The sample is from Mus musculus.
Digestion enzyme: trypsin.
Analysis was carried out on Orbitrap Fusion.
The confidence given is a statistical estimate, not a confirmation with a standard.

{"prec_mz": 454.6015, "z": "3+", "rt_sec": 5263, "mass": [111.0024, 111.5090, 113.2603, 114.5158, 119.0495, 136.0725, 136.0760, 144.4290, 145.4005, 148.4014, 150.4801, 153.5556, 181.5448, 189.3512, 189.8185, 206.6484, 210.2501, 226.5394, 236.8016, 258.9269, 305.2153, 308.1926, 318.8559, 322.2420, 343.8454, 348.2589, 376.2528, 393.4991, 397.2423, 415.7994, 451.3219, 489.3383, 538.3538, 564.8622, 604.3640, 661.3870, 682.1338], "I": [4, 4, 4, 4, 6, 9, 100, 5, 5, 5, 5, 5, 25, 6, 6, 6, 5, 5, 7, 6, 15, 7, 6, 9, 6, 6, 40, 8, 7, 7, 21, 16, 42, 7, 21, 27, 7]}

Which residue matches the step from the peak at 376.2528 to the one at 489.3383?
gap=113.0855; residue=leucine or isoleucine (L/I); residue mass=113.0841

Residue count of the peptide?
It has 7 residues.

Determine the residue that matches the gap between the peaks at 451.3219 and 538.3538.
gap=87.0319; residue=serine (S); residue mass=87.0320

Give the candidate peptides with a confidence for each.
- [TMTpro]-ALDGYSK[TMTpro] 0.99

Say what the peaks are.
451.3219 y1
538.3538 y2
376.2528 b1
489.3383 b2
604.3640 b3
661.3870 b4
348.2589 a1
136.0760 imm. Y
305.2153 intact tag